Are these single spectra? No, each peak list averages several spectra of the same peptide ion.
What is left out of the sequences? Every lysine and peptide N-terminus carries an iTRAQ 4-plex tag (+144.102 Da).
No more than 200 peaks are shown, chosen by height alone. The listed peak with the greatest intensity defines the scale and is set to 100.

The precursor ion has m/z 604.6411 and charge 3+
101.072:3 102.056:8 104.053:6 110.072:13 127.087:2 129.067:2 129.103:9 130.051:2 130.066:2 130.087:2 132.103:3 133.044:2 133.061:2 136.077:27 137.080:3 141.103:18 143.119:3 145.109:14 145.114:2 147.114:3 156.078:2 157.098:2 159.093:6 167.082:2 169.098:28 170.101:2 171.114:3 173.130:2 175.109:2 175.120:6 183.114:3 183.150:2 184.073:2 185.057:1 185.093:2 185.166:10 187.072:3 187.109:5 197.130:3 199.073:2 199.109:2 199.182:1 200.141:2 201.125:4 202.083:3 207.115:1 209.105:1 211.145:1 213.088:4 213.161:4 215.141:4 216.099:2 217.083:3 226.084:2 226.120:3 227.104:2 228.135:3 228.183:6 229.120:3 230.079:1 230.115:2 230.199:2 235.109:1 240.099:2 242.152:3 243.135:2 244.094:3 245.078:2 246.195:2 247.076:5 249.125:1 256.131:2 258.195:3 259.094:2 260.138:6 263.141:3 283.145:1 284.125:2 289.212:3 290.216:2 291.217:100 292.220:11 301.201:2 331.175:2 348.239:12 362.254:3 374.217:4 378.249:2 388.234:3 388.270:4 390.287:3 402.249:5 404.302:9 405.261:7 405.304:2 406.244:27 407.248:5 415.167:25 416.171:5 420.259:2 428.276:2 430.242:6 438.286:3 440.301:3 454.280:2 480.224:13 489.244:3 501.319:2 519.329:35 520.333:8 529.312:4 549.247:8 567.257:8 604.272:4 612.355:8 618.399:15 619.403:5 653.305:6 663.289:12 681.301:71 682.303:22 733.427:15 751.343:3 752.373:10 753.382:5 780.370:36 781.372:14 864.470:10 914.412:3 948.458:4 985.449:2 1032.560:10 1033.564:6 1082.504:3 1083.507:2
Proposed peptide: DGYSNVPAMDVLDK (prob. 99%)
PTMs: only the fixed ones | Formula: C73[13C]6H126N18[15N]2O26S | Calculated mass: 1810.9015 Da | Cleavages seen: 11 of 13 | Order taken from the database: G2-Y3, P7-A8
Interpreted peaks: y1 291.217, y2 406.244, y3 519.329, y4 618.399, y5 733.427, y6 864.470, y8 1032.560, b1 260.138, b3 480.224, b4 567.257, b5 681.301, b6 780.370, b8 948.458, y2-H2O 388.234, y3-H2O 501.319, b4-H2O 549.247, b5-H2O 663.289, a5 653.305, a6 752.373, int(PA-CO) 141.103, int(PA) 169.098, int(SN-H2O) 184.073, int(VL-CO) 185.166, int(VP) 197.130, int(LD-CO) 201.125, int(SN) 202.083, int(VL) 213.161, int(LD) 229.120, int(MD) 247.076, int(PAMD) 415.167, M immonium 104.053, Y immonium 136.077, tag ion 145.109, Y immonium M+1 137.080, int(PA) M+1 170.101, y1 M+1 292.220, y2 M+1 407.248, int(PAMD) M+1 416.171, y3 M+1 520.333, y4 M+1 619.403, b5 M+1 682.303, a6 M+1 753.382, b6 M+1 781.372, y8 M+1 1033.564

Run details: Derived from Plasmodium falciparum. Method used for fragmentation: HCD.